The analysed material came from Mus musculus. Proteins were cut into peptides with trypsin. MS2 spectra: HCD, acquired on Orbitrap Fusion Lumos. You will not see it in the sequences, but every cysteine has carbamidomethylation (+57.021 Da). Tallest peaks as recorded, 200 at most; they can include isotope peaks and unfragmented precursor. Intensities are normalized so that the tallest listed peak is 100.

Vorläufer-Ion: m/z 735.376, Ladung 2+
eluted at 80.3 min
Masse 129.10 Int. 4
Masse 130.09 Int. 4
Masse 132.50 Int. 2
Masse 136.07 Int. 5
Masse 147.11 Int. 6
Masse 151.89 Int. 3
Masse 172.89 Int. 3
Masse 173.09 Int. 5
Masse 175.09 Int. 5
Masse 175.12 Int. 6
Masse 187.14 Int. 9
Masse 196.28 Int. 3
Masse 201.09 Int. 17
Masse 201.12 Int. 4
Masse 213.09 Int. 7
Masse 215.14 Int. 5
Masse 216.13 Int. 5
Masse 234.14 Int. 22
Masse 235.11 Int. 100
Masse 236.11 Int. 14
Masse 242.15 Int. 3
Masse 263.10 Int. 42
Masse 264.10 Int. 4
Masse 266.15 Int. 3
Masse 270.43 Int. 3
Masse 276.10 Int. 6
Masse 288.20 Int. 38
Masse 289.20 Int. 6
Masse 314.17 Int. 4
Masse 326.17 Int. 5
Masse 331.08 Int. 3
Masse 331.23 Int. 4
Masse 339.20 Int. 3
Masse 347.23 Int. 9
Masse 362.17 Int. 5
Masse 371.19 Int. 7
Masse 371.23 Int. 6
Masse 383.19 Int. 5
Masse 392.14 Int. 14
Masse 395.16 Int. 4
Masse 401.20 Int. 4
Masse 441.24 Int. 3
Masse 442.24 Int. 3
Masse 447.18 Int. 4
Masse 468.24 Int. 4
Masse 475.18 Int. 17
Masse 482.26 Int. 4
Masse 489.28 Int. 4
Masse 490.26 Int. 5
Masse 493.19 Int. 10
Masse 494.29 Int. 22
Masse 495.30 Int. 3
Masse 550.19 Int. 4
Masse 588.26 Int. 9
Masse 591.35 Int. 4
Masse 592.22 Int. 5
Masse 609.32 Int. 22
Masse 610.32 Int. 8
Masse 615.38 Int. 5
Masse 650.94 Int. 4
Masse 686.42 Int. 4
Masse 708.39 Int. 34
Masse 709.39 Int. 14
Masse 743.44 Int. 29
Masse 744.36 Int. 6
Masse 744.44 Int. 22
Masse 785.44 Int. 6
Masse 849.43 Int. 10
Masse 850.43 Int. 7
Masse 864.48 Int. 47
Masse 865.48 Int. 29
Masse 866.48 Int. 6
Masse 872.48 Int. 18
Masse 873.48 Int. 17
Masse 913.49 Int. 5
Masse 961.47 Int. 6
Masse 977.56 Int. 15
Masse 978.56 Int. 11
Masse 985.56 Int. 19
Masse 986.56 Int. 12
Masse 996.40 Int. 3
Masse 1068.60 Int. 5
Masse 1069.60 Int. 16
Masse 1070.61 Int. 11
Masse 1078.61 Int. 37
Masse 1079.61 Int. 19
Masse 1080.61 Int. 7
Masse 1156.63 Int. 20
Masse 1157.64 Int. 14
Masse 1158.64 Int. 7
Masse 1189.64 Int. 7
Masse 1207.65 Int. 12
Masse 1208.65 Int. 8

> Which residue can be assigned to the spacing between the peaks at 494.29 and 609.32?
Delta = 115.03; match: aspartate (D) (residue mass 115.03).

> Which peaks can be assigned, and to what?
147.11: y1 +K; 234.14: y2 +S; 347.23: y3 +L; 494.29: y4 +F; 609.32: y5 +D; 708.39: y6 +V; 864.48: y7 +K[Formyl]; 977.56: y8 +L; 489.28: y8++; 1078.61: y9 +T; 1207.65: y10 +E; 263.10: b2 +DF; 392.14: b3 +E; 493.19: b4 +T; 129.10: y1-H2O; 130.09: y1-NH3; 216.13: y2-H2O; 1189.64: y10-H2O; 475.18: b4-H2O; 588.26: b5-H2O; 744.36: b6-H2O; 235.11: a2; 187.14: internal-TL-CO; 201.12: internal-LS; 215.14: internal-TL; 362.17: internal-VDF; 371.19: internal-K[Formyl]VD; 371.23: internal-TLK[Formyl]; 236.11: a2 M+1; 264.10: b2 M+1; 495.30: y4 M+1; 610.32: y5 M+1; 709.39: y6 M+1; 865.48: y7 M+1; 866.48: y7 M+2; 978.56: y8 M+1; 1079.61: y9 M+1; 1080.61: y9 M+2; 1208.65: y10 M+1

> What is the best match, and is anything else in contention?
* DFETLK[Formyl]VDFLSK	probable, 90%

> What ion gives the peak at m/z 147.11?
The peak at m/z 147.11 comes from y1, that is, the last residue (K), charge 1+.